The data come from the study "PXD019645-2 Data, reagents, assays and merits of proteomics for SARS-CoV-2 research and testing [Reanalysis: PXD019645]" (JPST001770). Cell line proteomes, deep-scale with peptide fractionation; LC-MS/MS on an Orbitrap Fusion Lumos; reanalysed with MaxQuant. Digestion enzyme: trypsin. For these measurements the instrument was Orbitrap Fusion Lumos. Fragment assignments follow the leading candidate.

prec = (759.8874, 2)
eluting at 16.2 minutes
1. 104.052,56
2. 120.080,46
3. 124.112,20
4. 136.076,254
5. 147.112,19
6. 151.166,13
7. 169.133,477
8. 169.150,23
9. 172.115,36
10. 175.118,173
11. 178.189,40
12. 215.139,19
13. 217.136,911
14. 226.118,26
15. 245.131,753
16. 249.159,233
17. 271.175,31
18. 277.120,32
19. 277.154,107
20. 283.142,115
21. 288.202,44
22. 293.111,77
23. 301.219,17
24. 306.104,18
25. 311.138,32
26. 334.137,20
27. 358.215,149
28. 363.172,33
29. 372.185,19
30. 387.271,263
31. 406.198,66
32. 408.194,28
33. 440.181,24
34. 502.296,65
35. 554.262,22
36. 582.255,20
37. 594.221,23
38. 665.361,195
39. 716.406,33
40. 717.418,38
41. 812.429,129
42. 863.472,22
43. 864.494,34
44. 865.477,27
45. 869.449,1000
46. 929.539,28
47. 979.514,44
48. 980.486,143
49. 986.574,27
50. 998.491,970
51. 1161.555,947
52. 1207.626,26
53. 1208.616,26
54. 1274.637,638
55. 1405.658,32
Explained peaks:
- imm M, 104.052
- imm F, 120.080
- imm Y, 136.076
- y1, 175.118
- a2, 217.136
- b2, 245.131
- internal LY-CO, 249.159
- y2-NH3, 271.175
- internal LY, 277.154
- internal FY-CO, 283.142
- y2, 288.202
- internal YE, 293.111
- internal FY, 311.138
- internal EGF, 334.137
- b3, 358.215
- y3, 387.271
- internal LYE, 406.198
- internal MLY, 408.194
- y4, 502.296
- y5, 665.361
- y6, 812.429
- y7, 869.449
- y8-H2O, 980.486
- y8, 998.491
- y9, 1161.555
- y10, 1274.637
Ranked matches:
1) LMLYEGFYDVLR (99%)
Precursor mass error: +0.9 ppm; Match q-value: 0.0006